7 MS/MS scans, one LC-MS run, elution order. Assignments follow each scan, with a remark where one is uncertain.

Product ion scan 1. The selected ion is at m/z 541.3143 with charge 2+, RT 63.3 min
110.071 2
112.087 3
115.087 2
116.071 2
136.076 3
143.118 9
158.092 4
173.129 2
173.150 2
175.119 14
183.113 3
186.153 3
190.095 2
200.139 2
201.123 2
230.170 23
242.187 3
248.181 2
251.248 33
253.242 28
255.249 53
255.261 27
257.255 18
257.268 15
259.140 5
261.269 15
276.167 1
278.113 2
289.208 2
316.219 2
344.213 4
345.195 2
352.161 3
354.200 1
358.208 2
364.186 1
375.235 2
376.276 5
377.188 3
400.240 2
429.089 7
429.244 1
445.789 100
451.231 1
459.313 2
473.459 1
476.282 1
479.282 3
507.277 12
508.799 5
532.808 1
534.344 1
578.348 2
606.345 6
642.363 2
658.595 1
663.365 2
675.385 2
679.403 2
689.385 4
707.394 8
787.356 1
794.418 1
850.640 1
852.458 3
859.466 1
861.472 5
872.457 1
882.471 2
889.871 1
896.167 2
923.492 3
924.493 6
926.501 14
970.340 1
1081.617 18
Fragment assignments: y1 (175.119) | y2 (276.167) | y3 (375.235) | y4 (476.282) | b1 (344.213) | b2 (507.277) | b3 (606.345) | b4 (707.394) | y1-NH3 (158.092) | y2-NH3 (259.140) | y3-NH3 (358.208) | b4-H2O (689.385) | a1 (316.219) | a2 (479.282) | a3 (578.348) | a4 (679.403) | p (1081.617) | imm R-NH3 (112.087) | imm Y (136.076) | intact tag (230.170)
Plausible peptides:
  (+229.16)-NYVTVTR	85%
Mass error: +0.9 ppm; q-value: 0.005; Order not fixed by the main ion series: none

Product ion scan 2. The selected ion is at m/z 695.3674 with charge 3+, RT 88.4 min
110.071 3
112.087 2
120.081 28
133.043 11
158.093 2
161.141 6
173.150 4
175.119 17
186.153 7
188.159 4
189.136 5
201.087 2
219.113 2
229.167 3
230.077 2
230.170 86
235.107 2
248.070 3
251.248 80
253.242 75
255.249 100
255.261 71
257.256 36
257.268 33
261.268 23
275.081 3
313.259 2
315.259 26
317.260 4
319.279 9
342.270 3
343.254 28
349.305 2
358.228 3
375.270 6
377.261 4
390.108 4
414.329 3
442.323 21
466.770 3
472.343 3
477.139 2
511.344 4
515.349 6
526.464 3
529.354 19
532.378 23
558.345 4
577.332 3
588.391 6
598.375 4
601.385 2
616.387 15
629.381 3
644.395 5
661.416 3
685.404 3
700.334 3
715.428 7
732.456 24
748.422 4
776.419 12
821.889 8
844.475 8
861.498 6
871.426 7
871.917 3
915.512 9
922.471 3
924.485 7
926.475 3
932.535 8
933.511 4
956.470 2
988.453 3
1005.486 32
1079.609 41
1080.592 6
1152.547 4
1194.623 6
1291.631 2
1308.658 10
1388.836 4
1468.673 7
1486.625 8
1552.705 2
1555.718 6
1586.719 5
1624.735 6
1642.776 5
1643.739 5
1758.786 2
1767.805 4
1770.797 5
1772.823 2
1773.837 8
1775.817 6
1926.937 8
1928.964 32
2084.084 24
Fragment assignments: none made
Plausible peptides: none found

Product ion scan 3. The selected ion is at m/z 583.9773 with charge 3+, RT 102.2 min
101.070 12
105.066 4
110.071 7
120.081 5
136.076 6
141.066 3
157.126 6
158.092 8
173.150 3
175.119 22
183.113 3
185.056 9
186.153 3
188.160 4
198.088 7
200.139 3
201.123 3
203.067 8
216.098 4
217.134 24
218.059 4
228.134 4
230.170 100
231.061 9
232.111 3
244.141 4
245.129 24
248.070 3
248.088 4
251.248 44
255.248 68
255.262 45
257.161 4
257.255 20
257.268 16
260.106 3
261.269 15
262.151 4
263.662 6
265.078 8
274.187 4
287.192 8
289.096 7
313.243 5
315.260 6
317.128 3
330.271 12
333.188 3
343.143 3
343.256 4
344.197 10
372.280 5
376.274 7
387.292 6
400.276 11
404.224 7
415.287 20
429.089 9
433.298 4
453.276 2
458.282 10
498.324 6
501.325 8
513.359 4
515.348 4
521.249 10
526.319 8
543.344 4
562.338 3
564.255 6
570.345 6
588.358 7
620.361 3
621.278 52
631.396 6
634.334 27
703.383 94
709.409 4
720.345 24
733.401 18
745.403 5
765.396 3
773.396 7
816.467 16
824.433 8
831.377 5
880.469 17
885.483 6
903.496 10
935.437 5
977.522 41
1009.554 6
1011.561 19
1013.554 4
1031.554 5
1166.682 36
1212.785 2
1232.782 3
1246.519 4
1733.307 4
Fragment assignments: none made
Plausible peptides: no peptide assigned

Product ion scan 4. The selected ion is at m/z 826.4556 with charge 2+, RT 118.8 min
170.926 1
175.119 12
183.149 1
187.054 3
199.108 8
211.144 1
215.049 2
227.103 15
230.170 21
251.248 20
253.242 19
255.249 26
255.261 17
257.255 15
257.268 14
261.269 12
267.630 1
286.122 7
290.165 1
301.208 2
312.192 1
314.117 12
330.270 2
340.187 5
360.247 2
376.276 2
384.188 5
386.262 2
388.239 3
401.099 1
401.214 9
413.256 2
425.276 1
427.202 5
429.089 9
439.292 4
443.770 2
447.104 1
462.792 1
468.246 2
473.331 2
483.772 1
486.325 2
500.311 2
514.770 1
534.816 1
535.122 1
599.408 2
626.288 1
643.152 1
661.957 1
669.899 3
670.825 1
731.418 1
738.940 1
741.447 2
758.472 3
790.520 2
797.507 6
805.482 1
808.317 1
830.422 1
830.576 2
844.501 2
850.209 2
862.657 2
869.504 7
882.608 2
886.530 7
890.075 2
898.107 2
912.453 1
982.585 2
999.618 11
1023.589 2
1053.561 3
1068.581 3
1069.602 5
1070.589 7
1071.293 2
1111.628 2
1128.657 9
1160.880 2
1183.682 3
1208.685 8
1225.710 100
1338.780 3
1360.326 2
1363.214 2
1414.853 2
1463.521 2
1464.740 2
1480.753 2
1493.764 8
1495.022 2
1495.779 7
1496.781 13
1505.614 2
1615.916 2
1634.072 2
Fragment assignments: none made
Plausible peptides: no peptide assigned

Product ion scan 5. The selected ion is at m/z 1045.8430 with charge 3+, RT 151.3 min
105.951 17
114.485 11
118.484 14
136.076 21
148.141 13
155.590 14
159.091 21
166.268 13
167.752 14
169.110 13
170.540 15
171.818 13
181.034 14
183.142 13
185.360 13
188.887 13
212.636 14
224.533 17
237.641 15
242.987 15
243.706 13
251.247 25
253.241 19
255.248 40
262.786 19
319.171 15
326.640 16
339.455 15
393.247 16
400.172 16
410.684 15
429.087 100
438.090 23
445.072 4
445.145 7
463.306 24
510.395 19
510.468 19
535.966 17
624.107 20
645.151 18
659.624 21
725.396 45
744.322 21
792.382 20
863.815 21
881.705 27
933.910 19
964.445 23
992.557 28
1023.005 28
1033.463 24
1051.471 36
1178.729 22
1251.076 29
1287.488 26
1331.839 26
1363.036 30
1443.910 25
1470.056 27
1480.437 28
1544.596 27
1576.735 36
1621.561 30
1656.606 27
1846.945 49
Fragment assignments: y2 (463.306) | y4 (725.396) | y7 (992.557) | b7 (964.445) | b8 (1051.471) | b8-H2O (1033.463) | imm Y (136.076) | imm W (159.091)
Plausible peptides:
  (+229.16)-DSEQTSSSLYSQNDVWSPAVDFSK(+229.16)	60%

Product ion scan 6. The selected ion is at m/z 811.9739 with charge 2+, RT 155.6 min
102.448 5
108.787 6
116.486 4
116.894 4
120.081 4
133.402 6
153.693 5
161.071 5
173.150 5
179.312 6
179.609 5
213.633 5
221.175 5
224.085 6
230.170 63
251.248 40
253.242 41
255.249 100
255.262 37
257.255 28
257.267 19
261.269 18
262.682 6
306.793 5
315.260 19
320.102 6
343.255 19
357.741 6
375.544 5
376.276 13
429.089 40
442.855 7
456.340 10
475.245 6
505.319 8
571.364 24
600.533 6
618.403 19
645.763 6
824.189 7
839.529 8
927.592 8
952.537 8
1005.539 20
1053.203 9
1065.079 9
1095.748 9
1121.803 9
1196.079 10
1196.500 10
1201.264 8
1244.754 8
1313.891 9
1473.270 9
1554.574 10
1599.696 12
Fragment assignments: y1 (376.276) | y2 (505.319) | y3 (618.403) | b1 (343.255) | b2 (456.340) | b3 (571.364) | b7 (1005.539) | a1 (315.260) | imm F (120.081) | intact tag (230.170)
Plausible peptides:
  (+229.16)-LLDTAFDLEK(+229.16)	80%

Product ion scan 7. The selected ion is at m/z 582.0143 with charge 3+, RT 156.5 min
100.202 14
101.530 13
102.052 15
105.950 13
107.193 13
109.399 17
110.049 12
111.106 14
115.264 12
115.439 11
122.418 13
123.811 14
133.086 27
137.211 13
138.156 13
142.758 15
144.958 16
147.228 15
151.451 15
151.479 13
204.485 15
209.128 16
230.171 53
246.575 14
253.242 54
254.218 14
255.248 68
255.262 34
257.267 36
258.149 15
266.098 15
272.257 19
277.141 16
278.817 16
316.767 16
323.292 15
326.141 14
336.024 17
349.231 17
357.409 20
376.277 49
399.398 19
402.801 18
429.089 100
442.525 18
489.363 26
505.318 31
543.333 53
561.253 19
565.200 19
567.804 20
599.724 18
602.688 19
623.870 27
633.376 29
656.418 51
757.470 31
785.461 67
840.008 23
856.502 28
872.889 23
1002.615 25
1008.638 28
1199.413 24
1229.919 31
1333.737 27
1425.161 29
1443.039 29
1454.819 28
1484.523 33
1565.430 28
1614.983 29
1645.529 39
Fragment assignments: y1 (376.277) | y2 (505.318) | y3 (633.376) | b3 (543.333) | b4 (656.418) | b5 (785.461) | b6 (856.502) | a5 (757.470) | intact tag (230.171)
Plausible peptides:
  (+229.16)-IAELEAALAQEK(+229.16)	90%
Mass error: +1.5 ppm; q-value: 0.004; Order not fixed by the main ion series: I1-E3, A7-A9

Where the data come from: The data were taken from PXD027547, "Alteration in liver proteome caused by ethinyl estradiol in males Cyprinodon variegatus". The sample was taken from Cyprinodon variegatus. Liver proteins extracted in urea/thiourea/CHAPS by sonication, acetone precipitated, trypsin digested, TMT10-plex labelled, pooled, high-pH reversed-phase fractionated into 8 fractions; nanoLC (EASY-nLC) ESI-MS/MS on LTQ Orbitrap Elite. The sample: run type: fraction series; material: liver; sex: male; TMT mix: 5 ethinyl estradiol 100 ng/L pools and 5 solvent control (DMSO) pools; time: 7 days exposure. Enzymatic digestion was performed using trypsin. Instrument | LTQ Orbitrap Elite.